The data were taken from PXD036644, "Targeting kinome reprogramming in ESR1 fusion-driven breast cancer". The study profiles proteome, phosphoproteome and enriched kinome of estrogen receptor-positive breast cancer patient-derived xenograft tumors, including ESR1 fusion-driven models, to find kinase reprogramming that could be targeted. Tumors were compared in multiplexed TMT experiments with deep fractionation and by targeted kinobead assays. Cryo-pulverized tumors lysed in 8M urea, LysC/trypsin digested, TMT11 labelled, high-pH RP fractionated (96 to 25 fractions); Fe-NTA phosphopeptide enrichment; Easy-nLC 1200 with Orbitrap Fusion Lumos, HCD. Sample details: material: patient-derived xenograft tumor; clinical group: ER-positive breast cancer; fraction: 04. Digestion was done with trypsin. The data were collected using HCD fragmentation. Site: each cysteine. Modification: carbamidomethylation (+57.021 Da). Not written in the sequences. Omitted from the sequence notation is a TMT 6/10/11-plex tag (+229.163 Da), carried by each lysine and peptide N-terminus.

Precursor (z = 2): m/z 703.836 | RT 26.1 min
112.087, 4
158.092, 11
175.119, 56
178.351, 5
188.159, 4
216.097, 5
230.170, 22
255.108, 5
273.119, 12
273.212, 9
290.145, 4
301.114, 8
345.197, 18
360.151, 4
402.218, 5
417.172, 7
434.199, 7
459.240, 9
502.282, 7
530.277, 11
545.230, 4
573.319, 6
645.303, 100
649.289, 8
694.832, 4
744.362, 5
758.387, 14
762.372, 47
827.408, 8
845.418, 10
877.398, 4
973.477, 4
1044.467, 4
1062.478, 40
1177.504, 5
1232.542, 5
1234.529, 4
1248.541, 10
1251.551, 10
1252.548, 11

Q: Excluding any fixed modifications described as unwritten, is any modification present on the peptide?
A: No, nothing to report.

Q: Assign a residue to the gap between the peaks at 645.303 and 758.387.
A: Taking the difference yields 113.084, in agreement with leucine or isoleucine (L/I), residue mass 113.084.

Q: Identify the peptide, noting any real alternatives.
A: DGGADISQGSDR (confident)

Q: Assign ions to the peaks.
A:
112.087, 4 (Imm-R-NH3)
158.092, 11 (y1-NH3+)
175.119, 56 (y1+)
178.351, 5 (?)
188.159, 4 (?)
216.097, 5 (internal SQ)
230.170, 22 (tag ion)
255.108, 5 (?)
273.119, 12 (y2-NH3+)
273.212, 9 (?)
290.145, 4 (y2+)
301.114, 8 (internal GGAD)
345.197, 18 (b1+)
360.151, 4 (y3-NH3+)
402.218, 5 (b2+)
417.172, 7 (y4-NH3+)
434.199, 7 (y4+)
459.240, 9 (b3+)
502.282, 7 (a4+)
530.277, 11 (b4+)
545.230, 4 (y5-NH3+)
573.319, 6 (?)
645.303, 100 (b5+)
649.289, 8 (y6+)
694.832, 4 (precursor-H2O++)
744.362, 5 (y7-H2O+)
758.387, 14 (b6+)
762.372, 47 (y7+)
827.408, 8 (b7-H2O+)
845.418, 10 (b7+)
877.398, 4 (y8+)
973.477, 4 (b8+)
1044.467, 4 (y11-H2O+)
1062.478, 40 (y11+)
1177.504, 5 (?)
1232.542, 5 (?)
1234.529, 4 (?)
1248.541, 10 (?)
1251.551, 10 (?)
1252.548, 11 (?)

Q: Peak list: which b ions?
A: b1, b2, b3, b4, b5, b6, b7 and b8.

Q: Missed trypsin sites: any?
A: It has none.

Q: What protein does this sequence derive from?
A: Unhealthy ribosome biogenesis protein 2 homolog (URB2, Q14146, Homo sapiens), residues 1134 to 1145.

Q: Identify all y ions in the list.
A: y1, y2, y4, y6, y7, y8 and y11.